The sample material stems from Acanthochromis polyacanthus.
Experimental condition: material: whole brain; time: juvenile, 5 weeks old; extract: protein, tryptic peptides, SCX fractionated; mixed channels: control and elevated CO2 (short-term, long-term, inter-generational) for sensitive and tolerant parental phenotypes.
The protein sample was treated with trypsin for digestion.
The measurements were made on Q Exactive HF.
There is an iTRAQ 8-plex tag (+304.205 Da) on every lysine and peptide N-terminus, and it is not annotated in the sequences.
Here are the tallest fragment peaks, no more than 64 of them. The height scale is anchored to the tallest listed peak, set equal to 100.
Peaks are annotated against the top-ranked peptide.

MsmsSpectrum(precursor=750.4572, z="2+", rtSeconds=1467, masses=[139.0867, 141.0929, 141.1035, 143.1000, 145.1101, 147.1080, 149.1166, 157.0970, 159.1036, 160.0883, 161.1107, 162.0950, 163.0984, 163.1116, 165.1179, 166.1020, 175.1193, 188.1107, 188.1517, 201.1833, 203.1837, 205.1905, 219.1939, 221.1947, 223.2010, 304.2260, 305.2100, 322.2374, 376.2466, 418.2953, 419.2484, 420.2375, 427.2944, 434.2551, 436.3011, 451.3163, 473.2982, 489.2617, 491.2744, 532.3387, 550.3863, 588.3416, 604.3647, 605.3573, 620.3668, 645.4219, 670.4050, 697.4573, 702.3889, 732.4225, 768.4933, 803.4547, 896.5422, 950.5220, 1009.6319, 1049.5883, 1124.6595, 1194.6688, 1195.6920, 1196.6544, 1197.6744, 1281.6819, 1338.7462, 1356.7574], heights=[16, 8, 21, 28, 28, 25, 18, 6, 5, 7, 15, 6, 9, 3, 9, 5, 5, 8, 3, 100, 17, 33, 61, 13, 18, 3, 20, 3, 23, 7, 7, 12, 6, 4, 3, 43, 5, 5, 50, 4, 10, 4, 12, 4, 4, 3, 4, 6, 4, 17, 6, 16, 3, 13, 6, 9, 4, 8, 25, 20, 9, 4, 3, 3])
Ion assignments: b2 (491.2744); y1 (451.3163); b1 (376.2466); intact tag (305.2100); b4 (732.4225); b5 (803.4547); b6 (950.5220); b3 (604.3647); y2 (550.3863); b7 (1049.5883); y6 (1009.6319); y3 (697.4573); y4 (768.4933); y7 (1124.6595); y5 (896.5422)
Top hit: ADIQAFVK (99%)
Chemical formula: C55[13C]14H114N16[15N]2O18
Calculated mass: 1498.8969 Da
Error: +2.0 ppm
Bond coverage: 7 of 7
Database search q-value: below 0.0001
Source protein: TBC1 domain family member 24 (A0A3Q1FGR4)
Location: 275-282
Protein's organism: Acanthochromis polyacanthus
Measured neutral mass: 1498.900 Da
Order not shown by the fragments: none